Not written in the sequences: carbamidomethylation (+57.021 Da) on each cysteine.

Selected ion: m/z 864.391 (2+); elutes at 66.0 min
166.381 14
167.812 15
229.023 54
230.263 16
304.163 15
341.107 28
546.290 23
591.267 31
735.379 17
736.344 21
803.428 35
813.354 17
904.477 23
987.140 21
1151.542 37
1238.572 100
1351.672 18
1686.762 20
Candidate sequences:
* DSSSLSSCTSGILEER [probable, 90%]
Elemental formula: C67H114N20O31S
Backbone bonds with an ion: 6 of 15
Source protein: Cdc42 effector protein 4 (CDC42EP4, Q9H3Q1)
Protein's organism: Homo sapiens
Order not fixed by the main ion series: D1-L5, S7-C8, S10-I12, L13-E14, E15-R16
Interpreted peaks: 304.163 is y2, 546.290 is y4, 803.428 is y7, 904.477 is y8, 1151.542 is y10, 1238.572 is y11

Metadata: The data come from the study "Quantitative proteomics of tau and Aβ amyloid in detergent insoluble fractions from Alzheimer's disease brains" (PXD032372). Biological source: Homo sapiens. Conditions of this sample: material: frontal cortex; clinical group: Alzheimer's disease. Peptides were produced with trypsin as the protease. Spectra were recorded on Orbitrap Eclipse using HCD fragmentation.